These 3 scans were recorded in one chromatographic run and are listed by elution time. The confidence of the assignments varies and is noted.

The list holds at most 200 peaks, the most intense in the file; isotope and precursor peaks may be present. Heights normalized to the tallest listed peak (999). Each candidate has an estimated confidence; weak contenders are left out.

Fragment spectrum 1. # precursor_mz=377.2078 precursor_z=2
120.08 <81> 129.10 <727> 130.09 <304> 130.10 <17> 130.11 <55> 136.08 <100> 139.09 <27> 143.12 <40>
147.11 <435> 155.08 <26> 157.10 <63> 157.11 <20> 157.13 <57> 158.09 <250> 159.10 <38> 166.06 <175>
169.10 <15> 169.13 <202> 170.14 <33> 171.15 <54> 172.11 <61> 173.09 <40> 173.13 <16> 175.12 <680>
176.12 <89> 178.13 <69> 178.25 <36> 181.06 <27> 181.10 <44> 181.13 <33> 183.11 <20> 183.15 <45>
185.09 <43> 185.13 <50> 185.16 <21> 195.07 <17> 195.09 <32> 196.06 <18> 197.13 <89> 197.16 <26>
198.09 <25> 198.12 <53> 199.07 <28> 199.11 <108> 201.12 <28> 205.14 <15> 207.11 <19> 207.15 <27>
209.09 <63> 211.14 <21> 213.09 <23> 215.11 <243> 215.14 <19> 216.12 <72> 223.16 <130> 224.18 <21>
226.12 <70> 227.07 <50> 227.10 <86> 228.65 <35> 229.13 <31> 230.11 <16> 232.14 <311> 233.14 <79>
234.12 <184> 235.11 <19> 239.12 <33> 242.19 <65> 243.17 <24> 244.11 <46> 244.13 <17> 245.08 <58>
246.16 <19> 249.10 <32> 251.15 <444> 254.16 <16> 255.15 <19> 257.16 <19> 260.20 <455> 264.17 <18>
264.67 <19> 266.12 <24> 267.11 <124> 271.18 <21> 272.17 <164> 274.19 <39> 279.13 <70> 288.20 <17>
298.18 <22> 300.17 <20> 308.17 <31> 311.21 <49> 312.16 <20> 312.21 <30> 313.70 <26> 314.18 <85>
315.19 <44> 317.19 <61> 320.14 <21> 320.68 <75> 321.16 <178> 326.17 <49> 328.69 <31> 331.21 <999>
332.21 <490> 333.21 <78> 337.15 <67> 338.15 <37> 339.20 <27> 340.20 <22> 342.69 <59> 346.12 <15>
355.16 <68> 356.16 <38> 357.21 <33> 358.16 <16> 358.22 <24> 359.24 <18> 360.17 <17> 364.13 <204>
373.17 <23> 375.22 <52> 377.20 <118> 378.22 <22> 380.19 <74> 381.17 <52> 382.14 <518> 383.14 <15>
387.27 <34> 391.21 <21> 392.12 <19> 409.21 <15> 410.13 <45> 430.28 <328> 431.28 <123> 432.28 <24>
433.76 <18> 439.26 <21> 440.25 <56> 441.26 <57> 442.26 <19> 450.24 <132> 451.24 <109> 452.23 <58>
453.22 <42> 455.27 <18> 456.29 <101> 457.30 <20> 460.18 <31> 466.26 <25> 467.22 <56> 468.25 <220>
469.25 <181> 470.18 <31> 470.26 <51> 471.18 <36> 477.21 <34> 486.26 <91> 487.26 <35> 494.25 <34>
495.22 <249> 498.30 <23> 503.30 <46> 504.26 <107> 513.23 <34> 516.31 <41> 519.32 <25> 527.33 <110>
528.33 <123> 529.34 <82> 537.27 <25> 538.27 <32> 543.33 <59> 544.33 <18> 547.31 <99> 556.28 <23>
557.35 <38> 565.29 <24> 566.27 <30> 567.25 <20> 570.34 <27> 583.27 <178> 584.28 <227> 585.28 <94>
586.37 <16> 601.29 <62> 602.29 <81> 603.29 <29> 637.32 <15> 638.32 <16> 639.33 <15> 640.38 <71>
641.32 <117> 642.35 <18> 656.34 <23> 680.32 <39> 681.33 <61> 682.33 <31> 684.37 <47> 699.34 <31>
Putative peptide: no reliable match
Some peaks fit a peptide that may have been co-isolated: IPSPAIR [z=2] - 175.12 = y1, 211.14 = b2, 288.20 = y2, 298.18 = b3, 359.24 = y3, 456.29 = y4, 543.33 = y5, 640.38 = y6

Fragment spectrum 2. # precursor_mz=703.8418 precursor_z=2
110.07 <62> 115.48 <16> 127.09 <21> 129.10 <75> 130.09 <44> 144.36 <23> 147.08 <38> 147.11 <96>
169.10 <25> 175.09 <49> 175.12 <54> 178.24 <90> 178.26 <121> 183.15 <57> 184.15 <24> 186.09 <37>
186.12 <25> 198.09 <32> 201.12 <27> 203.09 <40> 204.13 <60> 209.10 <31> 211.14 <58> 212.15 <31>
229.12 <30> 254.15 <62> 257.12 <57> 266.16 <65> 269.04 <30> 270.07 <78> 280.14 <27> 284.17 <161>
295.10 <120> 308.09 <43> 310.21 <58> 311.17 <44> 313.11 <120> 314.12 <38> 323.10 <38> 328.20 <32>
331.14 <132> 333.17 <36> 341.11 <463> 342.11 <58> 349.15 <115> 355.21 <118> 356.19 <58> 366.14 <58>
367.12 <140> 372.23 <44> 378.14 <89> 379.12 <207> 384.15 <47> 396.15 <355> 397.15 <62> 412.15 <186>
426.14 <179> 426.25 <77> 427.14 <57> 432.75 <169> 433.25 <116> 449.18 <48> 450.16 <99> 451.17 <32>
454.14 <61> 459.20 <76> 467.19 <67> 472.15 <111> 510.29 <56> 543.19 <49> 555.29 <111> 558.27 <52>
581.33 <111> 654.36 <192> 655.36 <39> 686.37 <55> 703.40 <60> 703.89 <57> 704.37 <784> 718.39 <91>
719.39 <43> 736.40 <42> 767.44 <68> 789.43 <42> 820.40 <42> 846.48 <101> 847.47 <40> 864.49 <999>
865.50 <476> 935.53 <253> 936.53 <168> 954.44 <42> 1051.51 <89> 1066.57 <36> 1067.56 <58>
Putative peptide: no peptide assigned

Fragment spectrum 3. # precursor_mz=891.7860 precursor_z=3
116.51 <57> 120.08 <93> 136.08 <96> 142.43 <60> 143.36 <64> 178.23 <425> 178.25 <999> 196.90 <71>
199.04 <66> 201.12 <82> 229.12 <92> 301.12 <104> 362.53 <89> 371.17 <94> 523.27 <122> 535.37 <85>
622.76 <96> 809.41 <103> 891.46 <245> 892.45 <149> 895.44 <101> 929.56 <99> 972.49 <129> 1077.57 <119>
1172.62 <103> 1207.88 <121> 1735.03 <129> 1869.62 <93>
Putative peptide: not identified

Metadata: Sample origin: Moorella thermoacetica ATCC 39073. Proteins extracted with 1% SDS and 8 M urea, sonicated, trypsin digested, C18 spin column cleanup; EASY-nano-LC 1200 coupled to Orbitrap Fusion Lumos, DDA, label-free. Conditions of this sample: strain: ATCC 39073. The sample was digested using trypsin. Instrument: Orbitrap Fusion Lumos (fragmentation by HCD).